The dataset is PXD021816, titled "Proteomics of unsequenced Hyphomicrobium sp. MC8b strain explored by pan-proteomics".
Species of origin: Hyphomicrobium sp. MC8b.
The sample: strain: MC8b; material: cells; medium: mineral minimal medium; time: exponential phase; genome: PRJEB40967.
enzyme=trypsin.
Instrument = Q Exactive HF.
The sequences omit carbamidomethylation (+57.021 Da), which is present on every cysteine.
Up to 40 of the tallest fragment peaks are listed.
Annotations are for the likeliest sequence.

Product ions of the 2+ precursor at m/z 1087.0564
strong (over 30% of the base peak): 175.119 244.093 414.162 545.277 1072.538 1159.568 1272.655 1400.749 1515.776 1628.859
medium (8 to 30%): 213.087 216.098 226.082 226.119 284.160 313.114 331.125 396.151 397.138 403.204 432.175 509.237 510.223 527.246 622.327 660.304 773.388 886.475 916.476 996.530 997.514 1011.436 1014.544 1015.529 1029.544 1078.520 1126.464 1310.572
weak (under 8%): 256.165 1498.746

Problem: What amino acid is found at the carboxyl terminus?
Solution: It is arginine (R).

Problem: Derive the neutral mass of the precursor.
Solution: Taking the proton mass 1.00728 off the m/z and then multiplying by 2 gives 2172.098 Da.

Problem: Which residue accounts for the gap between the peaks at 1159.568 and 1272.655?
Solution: Gap of 113.087 observed, consistent with residue mass 113.084 for leucine or isoleucine (L/I).

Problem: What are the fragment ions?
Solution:
mz,ion
175.12,y1
216.10,a2
226.08,b2-H2O
244.09,b2
313.11,b3-H2O
331.13,b3
403.20,y3
414.16,b4-H2O
432.18,b4
527.25,b5-H2O
545.28,y5
660.30,y6
773.39,y7
886.48,y8
996.53,b9-H2O
997.51,b9-NH3
1014.54,b9
1072.54,y10
1159.57,y11
1272.66,y12
1498.75,y14-NH3
1515.78,y14

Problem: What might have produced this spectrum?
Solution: NESTLIDKLSGELLDAANNR
Estimated confidence: almost certain
Other candidates: -

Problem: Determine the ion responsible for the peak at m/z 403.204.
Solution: That peak, m/z 403.204, is y3: the last 3 residues (NNR), charge 1+.